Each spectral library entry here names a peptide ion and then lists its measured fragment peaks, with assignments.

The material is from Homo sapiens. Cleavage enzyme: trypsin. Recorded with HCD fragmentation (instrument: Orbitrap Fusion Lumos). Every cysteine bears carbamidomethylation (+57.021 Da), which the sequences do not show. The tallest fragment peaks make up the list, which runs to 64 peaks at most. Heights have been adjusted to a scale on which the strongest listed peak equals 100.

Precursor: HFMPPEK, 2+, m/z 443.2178
84.0446 4 Imm-E-H2O
84.0810 21 Imm-K-NH3
86.0967 14
91.0576 5
101.0711 4
102.0552 4 Imm-E
104.0531 16 Imm-M
110.0715 49 Imm-H
120.0809 3 Imm-F
129.0661 4
129.1025 18 y1-H2O
130.0865 15 y1-NH3
136.0759 7
147.1130 21 y1
149.0451 33
156.0771 2
167.0557 25
175.1191 11
178.2581 5
197.1287 2
199.1078 3
199.1806 4
209.1399 3
213.0872 2
219.1133 3
221.0847 90
227.1029 4
230.1138 4
239.0952 100
240.1346 2
244.1658 3
257.1400 10 a2
257.1615 2
262.6692 10
274.1876 5
281.0515 9
285.0100 13
285.1349 11 b2
299.0620 31
313.1930 7
324.1559 7 int(PPE)
342.1662 3
355.0702 21
373.2086 5 y3
378.7131 3
387.2717 9
398.1648 13 b3-H2O
407.2242 6
415.1820 2
416.1755 13 b3
430.2303 2
470.2611 22 y4
513.2279 4 b4
513.3146 7
524.3305 14
532.2478 4
601.3008 4 y5
625.3774 13
645.3317 4
659.3347 5
748.3690 4 y6
756.4177 2
775.4185 4
813.4385 2
Posterior probability: 98%

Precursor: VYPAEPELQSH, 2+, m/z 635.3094
110.0712 4 Imm-H
112.0505 3
136.0617 2
136.0755 30 Imm-Y
141.1020 17 int(PA-CO)
152.0564 2
156.0765 12 y1
169.0968 42 int(PA)
178.2547 9
201.0863 2 int(AE)
205.1180 1
209.0918 1 int(EP-H2O)
225.0974 2 y2-H2O
227.1023 3 int(EP)
235.1437 49 a2
243.1083 14 y2
261.1231 2 int(YP)
263.1386 12 b2
270.1444 5
280.1285 1 int(PAE-H2O)
298.1393 56 int(PAE)
306.0479 1
338.1338 2
340.1866 3 int(PEL)
353.1564 2 y3-H2O
354.1405 4 y3-NH3
355.6768 5 y6 2+
360.1909 2 b3
371.1671 8 y3
397.2073 2
420.1971 1 y7 2+
451.2189 1
461.2026 3 int(YPAE)
468.2449 9 int(PELQ)
481.2406 1
484.2509 10 y4
495.2372 5 y9-H2O 2+
504.2427 87 y9 2+
524.2345 2 int(PAEPE)
532.2745 2 a5
537.2655 3
555.2765 6 int(PELQS)
560.2693 1 b5
573.2864 2
585.7740 6 y10 2+
597.2858 1
613.2931 3 y5
637.3179 5 int(PAEPEL)
666.3094 1
668.3264 1
674.3241 2
692.3343 5 y6-H2O
693.3245 2 y6-NH3
710.3456 100 y6
765.3761 7
821.3774 16 y7-H2O
824.4109 1
839.3872 20 y7
852.4070 7
910.4239 23 y8
964.4370 1
989.4723 2 y9-H2O
990.4636 2
1007.4766 48 y9
Posterior probability: 99%